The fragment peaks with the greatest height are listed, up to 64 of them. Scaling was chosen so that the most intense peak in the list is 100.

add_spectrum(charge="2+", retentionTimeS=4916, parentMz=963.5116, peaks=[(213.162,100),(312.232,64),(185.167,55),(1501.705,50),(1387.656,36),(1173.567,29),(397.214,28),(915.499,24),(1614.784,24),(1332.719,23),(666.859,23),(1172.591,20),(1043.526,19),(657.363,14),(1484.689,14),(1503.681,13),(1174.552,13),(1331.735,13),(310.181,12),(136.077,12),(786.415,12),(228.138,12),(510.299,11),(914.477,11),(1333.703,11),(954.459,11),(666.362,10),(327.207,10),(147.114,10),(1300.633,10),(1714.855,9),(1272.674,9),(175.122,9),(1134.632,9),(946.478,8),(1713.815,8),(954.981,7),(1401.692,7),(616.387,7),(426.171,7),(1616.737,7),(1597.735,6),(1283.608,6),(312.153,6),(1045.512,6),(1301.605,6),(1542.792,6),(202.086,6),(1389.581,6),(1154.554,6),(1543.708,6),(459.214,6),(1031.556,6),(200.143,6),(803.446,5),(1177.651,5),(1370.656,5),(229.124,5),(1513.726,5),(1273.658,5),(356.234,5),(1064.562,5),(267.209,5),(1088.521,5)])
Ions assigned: imm(Y) 136.077 | y1 147.114 | a2 185.167 | internal-IN-CO 200.143 | internal-NS 202.086 | b2 213.162 | internal-IN 228.138 | y2 310.181 | b3 312.232 | internal-VIN 327.207 | y3 397.214 | y4 510.299 | y5 657.363 | y6 786.415 | y7 914.477 | y8 1043.526 | y9-H2O 1154.554 | y10-NH3 1283.608 | y10 1300.633 | y11 1387.656 | y12-NH3 1484.689 | y12 1501.705 | y13 1614.784
Candidate: LVVINSQEEQEFLSYK (99%)
Formula: C87H136N20O29 | Share of listed intensity explained: 58% | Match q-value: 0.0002 | Organism: Homo sapiens | Precursor neutral mass: 1925.009 Da | Residues the ladder does not order: L1-V2, Q7-E8

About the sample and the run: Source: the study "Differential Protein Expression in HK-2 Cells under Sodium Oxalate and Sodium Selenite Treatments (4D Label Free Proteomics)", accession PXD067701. Material from Homo sapiens was analysed. Sample conditions: strain: HK-2; material: cells. The proteins had been digested by trypsin. Measured on Q Exactive (HCD).